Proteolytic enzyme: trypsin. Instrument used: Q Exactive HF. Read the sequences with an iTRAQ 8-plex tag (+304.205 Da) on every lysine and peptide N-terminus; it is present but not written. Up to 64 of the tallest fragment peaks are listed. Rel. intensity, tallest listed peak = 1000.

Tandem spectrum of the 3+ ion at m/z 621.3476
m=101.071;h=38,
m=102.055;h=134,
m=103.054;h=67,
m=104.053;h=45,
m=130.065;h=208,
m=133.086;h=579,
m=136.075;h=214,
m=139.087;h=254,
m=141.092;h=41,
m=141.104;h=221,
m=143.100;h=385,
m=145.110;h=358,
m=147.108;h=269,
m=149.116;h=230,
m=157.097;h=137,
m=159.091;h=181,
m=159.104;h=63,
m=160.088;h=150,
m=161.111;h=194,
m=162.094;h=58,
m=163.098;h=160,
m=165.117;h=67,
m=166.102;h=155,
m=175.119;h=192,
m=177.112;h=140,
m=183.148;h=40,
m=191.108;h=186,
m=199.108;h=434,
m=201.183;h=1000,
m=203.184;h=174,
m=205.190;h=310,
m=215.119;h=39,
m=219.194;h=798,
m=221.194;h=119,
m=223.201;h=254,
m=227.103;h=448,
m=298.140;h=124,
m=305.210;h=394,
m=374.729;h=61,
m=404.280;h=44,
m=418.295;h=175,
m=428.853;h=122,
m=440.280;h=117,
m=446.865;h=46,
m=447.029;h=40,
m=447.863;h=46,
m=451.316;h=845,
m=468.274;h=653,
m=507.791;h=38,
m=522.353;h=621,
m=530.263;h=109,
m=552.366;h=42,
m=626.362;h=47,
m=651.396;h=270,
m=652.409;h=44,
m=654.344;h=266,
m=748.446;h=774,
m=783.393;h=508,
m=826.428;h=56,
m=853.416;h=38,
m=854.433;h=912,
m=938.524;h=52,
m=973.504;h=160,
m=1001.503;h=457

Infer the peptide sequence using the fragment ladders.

The 3+ precursor ion, m/z 621.3476, has neutral mass 1861.021 Da.

For the y series, read from the C-terminus and start from water plus a proton (19.018):
y1 451.316: +432.298 = K(+304.21)
y2 522.353: +71.037 = A
y3 651.396: +129.043 = E
y4 748.446: +97.050 = P
From: last y ion; to: whole peptide (MH+); difference: 1113.58 = residues not identified by this step

b ladder, read from the N-terminal end, beginning with a proton (1.007):
b1 468.274: +467.267 = Y with the terminal +304.21
b2 654.344: +186.070 = W
b3 783.393: +129.049 = E
b4 854.433: +71.040 = A
b5 1001.503: +147.070 = F

Across the two ladders, b 1001.503 to the complement of y 748.446: 113.09 = L/I

YWEAFLPEAK is the matched peptide, and its calculated mass is 1861.024 Da. The steps do not tell L from I, so the letters chosen there are not shown by the ladders.

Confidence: high
Fragment matches:
102.06 → immonium E
136.08 → immonium Y
159.09 → immonium W
298.14 → int PEA
305.21 → intact tag
374.73 → y4²⁺
440.28 → a1
451.32 → y1
468.27 → b1
522.35 → y2
626.36 → a2
651.40 → y3
654.34 → b2
748.45 → y4
783.39 → b3
854.43 → b4
973.50 → a5
1001.50 → b5